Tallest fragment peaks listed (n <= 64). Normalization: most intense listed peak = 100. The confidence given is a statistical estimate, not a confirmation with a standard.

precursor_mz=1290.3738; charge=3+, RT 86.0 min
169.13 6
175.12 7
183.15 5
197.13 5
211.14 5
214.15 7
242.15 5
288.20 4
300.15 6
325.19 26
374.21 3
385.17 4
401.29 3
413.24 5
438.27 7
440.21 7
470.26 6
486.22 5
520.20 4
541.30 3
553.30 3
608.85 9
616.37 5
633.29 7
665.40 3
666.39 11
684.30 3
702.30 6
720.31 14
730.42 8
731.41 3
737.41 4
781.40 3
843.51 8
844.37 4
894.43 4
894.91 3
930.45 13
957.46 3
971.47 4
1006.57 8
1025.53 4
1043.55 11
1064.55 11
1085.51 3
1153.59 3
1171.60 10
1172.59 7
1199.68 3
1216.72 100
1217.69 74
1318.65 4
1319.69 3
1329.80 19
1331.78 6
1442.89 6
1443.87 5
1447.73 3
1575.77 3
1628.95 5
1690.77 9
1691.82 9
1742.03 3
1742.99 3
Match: TPTADFSPILQFEQDPVQILDALLPLYLNSQILR - 99%
Modified residues: none; Theoretical neutral mass: 3868.0662 Da; Precursor error: +8.6 ppm; Share of listed intensity explained: 69%; Bond coverage: 23 of 33; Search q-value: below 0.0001; Residues whose order the peaks leave open: T1-T3, A4-D5, P8-I9, P16-I19, D21-A22, P25-L26, S30-Q31
What each peak is:
* 169.13 = internal-PV-28
* 175.12 = y1
* 183.15 = internal-PI-28
* 197.13 = internal-PV
* 211.14 = internal-PI
* 214.15 = internal-LQ-28
* 242.15 = internal-LQ
* 288.20 = y2
* 300.15 = b3
* 325.19 = internal-PVQ
* 374.21 = internal-PLY
* 401.29 = y3
* 413.24 = internal-ILDA
* 438.27 = internal-PVQI
* 440.21 = internal-QDPV
* 486.22 = b5
* 608.85 = y10^2
* 616.37 = y5
* 633.29 = b6
* 665.40 = y11^2
* 666.39 = internal-PVQILD
* 702.30 = b7-18
* 720.31 = b7
* 730.42 = y6
* 843.51 = y7
* 930.45 = b9
* 1006.57 = y8
* 1025.53 = b10-18
* 1043.55 = b10
* 1153.59 = b11-18
* 1171.60 = b11
* 1199.68 = y10-17
* 1216.72 = y10
* 1318.65 = b12
* 1329.80 = y11
* 1442.89 = y12
* 1447.73 = b13
* 1575.77 = b14
* 1628.95 = y14
* 1690.77 = b15
* 1742.03 = y15

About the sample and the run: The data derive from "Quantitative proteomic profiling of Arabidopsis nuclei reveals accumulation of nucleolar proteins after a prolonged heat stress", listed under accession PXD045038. The sample material stems from Arabidopsis thaliana. Sample details: strain: Col-0; material: seedling nuclei; time: 15-day-old seedlings; medium: MS medium with 1% sucrose; extract: nuclear protein extract. Digestion: trypsin. Acquisition was done on Q Exactive Plus.